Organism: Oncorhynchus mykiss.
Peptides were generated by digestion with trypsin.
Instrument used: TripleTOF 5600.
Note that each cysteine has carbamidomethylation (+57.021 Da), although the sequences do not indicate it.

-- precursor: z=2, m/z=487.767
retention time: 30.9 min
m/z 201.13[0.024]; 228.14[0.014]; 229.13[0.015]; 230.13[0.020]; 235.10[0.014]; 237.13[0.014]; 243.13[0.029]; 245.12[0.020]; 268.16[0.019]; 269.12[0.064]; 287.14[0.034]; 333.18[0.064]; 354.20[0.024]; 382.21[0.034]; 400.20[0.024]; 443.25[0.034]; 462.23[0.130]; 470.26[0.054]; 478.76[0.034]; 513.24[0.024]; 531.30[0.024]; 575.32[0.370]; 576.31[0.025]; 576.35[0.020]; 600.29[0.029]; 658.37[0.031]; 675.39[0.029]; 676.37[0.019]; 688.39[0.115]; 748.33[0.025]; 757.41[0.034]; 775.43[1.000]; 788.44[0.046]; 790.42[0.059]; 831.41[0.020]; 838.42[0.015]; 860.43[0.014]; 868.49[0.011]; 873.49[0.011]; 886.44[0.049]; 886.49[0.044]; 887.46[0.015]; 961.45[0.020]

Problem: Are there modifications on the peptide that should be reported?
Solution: Negative.

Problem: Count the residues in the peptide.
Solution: It has 9 residues.

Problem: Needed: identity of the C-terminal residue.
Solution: Arginine, written R.

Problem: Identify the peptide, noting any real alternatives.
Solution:
1) AQSILEASR (0.99)

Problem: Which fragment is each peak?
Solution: 775.43 -> y7; 575.32 -> y5; 462.23 -> y4; 688.39 -> y6; 269.12 -> b3-H2O; 382.21 -> b4-H2O; 443.25 -> y8-H2O 2+; 757.41 -> y7-H2O; 287.14 -> b3; 478.76 -> prec-H2O 2+; 243.13 -> int. LE

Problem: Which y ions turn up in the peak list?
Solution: y4, y5, y6 and y7.